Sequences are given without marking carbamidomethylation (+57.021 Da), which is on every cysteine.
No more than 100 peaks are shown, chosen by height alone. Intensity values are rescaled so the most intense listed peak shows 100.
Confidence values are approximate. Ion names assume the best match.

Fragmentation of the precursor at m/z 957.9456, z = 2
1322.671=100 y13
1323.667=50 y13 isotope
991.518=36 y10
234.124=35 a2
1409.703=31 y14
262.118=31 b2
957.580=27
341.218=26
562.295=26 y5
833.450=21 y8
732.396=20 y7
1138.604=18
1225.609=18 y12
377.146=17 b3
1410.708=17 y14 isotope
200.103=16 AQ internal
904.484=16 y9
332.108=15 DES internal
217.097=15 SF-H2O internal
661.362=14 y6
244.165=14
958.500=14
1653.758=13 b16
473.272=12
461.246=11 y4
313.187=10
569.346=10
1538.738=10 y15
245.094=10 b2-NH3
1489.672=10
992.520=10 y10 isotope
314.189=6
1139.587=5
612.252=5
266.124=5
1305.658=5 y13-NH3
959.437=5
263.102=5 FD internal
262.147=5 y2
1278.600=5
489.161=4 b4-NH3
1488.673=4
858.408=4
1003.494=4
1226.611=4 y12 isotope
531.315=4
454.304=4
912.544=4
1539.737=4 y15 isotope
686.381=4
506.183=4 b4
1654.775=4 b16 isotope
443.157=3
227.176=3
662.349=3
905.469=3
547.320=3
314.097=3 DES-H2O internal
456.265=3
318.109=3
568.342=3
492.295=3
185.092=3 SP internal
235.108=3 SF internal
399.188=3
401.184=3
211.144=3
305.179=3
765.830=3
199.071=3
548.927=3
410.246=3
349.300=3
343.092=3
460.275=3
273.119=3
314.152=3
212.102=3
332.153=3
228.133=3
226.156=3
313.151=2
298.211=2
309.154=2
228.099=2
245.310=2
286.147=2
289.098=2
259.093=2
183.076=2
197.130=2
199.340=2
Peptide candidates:
1) NFDESPSFSATAVTAQSR (confidence 99%)
Modifications: none; Formula: C81H123N23O31; Calculated mass: 1913.8755 Da; Mass error: +0.6 ppm; Explained intensity: 66%; Source protein: Uncharacterized protein (LMXM_27_0860, E9AYY8); Position in protein: 817-834; Protein's organism: Leishmania mexicana; Neutral mass: 1913.877 Da

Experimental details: Sample species: Leishmania mexicana MHOM/GT/2001/U1103. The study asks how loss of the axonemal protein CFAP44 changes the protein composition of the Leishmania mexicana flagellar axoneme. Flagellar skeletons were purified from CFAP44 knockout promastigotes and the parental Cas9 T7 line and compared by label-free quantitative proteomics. Experimental condition: strain: MHOM/GT/2001/U1103 Cas9 T7; material: flagellar skeletons (axonemes) of promastigotes; genotype: parental (Cas9 T7); extract: detergent- and salt-insoluble flagellar skeleton fraction. Peptides were produced with trypsin as the protease. Instrument and fragmentation method: Q Exactive, HCD.